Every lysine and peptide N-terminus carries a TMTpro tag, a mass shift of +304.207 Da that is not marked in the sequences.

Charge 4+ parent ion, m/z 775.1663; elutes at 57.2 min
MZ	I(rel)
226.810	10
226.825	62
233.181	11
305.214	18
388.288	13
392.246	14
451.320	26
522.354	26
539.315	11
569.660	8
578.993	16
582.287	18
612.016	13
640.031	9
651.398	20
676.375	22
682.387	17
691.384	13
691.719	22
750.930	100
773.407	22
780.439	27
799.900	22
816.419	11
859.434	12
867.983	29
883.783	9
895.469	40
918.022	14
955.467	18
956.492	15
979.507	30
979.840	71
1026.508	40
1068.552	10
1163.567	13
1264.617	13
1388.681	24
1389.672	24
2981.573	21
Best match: SFAESEIKPHVTHMDEEAK
How sure: 99%
PTMs: only the fixed ones; Elemental formula: C118[13C]21H220N28[15N]6O42S; Intensity explained: 58%; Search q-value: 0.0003; Measured neutral mass: 3096.636 Da
Ion assignments:
451.320 → y_1
522.354 → y_2
651.398 → y_3
780.439 → y_4
895.469 → y_5
1026.508 → y_6
1163.567 → y_7
582.287 → y_7^2+
1264.617 → y_8
392.246 → b_1
539.315 → b_2
955.467 → b_6
1068.552 → b_7
750.930 → b_8^2+
867.983 → b_10^2+
578.993 → b_10^3+
612.016 → b_11^3+
691.384 → b_13^3+
773.407 → b_15^3+
816.419 → b_16^3+
859.434 → b_17^3+
305.214 → intact tag
691.719 → b_13^3+ isotope

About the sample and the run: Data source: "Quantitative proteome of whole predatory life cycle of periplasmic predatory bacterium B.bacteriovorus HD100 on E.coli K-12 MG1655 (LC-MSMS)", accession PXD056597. The sample derives from Bdellovibrio bacteriovorus HD100. Protease for the digest: trypsin. Mass spectrometer used: Orbitrap Fusion Lumos.